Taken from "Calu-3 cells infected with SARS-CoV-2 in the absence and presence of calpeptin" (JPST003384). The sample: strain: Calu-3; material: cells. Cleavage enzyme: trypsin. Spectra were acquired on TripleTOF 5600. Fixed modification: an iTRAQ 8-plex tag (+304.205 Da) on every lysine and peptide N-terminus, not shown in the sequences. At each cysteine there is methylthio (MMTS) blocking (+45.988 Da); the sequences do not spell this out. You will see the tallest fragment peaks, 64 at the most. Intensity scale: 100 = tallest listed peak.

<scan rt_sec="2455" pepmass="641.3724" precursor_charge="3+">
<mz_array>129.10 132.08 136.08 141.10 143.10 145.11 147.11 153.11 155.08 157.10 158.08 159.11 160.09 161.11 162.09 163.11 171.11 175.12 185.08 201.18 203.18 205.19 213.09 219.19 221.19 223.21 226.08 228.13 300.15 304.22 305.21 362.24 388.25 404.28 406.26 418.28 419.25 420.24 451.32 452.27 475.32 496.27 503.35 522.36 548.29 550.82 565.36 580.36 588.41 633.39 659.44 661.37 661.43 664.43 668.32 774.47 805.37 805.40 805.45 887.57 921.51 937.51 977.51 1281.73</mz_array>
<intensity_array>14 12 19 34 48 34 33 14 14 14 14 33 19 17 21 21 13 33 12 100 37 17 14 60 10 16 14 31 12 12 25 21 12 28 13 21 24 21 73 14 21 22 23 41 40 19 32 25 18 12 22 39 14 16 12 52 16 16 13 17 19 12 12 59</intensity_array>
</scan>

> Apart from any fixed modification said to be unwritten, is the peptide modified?
None.

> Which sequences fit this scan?
NELLLNQEVNK (fairly confident)

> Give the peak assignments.
305.21 = whole tag, 419.25 = b1, 451.32 = y1, 452.27 = y5-H2O²⁺, 548.29 = b2, 565.36 = y2, 633.39 = a3, 661.37 = b3, 664.43 = y3, 774.47 = b4, 887.57 = b5

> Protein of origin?
Nesprin-2 (SYNE2, Q8WXH0), residues 2965 to 2975.